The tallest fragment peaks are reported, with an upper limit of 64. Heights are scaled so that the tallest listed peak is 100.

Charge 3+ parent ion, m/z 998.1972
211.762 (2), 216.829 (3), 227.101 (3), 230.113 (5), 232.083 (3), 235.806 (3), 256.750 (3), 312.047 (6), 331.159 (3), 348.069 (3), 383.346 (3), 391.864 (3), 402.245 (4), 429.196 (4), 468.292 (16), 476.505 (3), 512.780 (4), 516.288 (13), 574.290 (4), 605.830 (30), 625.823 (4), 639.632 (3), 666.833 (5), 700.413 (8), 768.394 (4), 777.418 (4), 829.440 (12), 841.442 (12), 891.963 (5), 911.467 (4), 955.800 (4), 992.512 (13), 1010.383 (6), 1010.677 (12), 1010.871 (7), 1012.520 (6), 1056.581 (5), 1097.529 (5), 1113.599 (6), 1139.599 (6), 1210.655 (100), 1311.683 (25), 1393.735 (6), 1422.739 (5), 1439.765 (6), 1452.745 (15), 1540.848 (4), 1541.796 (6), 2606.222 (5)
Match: (+27.99)-GRILKDEAIDELATQTPGNLEALNNLR
Match probability: 0.35
Peak annotations: 230.113 (internal TQ), 331.159 (internal TQT), 402.245 (y3), 429.196 (internal DEAI), 468.292 (b4), 516.288 (y4), 605.830 (y11^2+), 625.823 (b11-H2O^2+), 700.413 (y6), 768.394 (b14-H2O^2+), 777.418 (b14^2+), 829.440 (y7), 841.442 (b15^2+), 891.963 (b16^2+), 992.512 (prec-NH3^3+), 1056.581 (y9), 1113.599 (y10), 1139.599 (b10), 1210.655 (y11), 1311.683 (y12), 1422.739 (y13-NH3), 1439.765 (y13), 1452.745 (b13)

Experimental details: Sample origin: Caulobacter vibrioides NA1000. Sample details: strain: NA1000; material: cells; genotype: wild type; time: exponential phase; medium: PYE; extract: SCX fraction, IMAC phosphopeptide enrichment. Digestion of the proteins employed trypsin. Mass spectrometer: Q Exactive. Fragmentation method: HCD.